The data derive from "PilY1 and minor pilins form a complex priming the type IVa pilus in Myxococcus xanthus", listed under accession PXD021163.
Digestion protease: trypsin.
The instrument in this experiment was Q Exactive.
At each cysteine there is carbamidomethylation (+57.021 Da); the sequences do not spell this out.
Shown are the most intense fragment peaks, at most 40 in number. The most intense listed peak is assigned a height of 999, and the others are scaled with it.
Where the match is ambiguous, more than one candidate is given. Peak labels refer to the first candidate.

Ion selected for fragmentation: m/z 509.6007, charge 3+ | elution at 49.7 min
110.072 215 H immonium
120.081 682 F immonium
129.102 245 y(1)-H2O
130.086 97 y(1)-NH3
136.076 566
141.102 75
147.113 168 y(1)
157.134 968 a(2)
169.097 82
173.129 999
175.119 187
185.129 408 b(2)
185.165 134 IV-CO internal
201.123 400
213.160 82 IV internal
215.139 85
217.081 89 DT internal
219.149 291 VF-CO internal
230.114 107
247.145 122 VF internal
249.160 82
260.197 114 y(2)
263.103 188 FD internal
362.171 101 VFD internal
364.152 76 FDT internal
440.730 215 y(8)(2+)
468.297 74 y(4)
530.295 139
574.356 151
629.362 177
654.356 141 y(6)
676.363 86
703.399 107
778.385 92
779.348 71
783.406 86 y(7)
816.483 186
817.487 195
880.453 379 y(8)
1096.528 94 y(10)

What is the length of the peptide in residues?
Length: 14 residues.

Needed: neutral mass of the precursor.
With 1.00728 as the proton mass, (m/z − 1.00728) × 3 = 1525.780 Da.

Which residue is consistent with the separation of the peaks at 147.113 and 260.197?
The observed gap, 113.084, agrees with the residue mass of leucine or isoleucine (L/I), 113.084.

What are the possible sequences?
AIVFDTPEGEAHLK - 99%

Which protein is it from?
Frizzy aggregation protein FrzB (frzB, P43499), residues 45 to 58 (shared; other genes: 2).

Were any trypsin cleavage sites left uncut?
Zero missed sites.

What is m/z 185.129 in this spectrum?
m/z 185.129 is b(2): the first 2 residues (AI), charge 1+.